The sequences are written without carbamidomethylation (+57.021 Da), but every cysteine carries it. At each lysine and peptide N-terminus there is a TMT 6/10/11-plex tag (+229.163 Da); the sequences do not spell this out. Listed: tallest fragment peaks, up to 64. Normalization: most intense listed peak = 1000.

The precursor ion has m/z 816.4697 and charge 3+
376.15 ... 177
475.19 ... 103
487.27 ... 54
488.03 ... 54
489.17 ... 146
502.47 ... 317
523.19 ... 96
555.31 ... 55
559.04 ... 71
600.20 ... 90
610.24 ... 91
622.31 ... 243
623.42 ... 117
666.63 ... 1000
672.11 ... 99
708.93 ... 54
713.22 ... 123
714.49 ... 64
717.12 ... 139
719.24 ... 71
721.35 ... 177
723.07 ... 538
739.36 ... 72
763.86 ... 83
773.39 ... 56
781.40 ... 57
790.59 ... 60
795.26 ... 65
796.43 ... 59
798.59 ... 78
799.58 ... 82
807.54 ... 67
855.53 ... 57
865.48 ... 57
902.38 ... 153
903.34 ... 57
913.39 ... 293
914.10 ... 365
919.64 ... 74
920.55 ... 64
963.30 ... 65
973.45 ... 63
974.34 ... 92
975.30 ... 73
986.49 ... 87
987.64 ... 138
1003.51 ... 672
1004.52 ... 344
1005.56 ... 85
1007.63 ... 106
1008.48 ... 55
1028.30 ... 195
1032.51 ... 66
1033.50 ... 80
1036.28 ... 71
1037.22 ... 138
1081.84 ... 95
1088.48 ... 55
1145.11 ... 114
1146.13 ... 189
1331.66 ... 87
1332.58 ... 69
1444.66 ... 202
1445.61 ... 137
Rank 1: VLIFQEENEIPANVFVK (prob. 99%)
Modifications: only the fixed ones; Monoisotopic mass: 2446.3877 Da; Precursor mass error: -0.2 ppm; Explained intensity: 52%; Cleavages seen: 8 of 16; Residues whose order the peaks leave open: V1-I3, F4-E7, N8-E9, P11-N13
Fragment assignments:
376.15 y1
475.19 y2
502.47 y7²⁺
555.31 b3
559.04 y8²⁺
622.31 y3
666.63 b9²⁺
721.35 y4
723.07 b10²⁺
913.39 b14²⁺
986.49 y7-NH3
1003.51 y7
1004.52 y7 isotope
1088.48 b7
1331.66 b9
1332.58 b9 isotope
1444.66 b10
1445.61 b10 isotope

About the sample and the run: The material is from Sus scrofa domesticus. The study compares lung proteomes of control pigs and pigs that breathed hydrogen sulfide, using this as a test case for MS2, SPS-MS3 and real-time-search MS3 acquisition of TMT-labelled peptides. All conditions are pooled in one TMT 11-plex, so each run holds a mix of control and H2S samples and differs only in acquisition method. Conditions of this sample: material: lung tissue; tmt mix: control and hydrogen sulfide inhalation lung samples; fraction: fraction 4. The peptides result from digestion with trypsin. Fragmentation: CID; instrument: Orbitrap Fusion Lumos. Fragment m/z values are accurate only to about 0.5.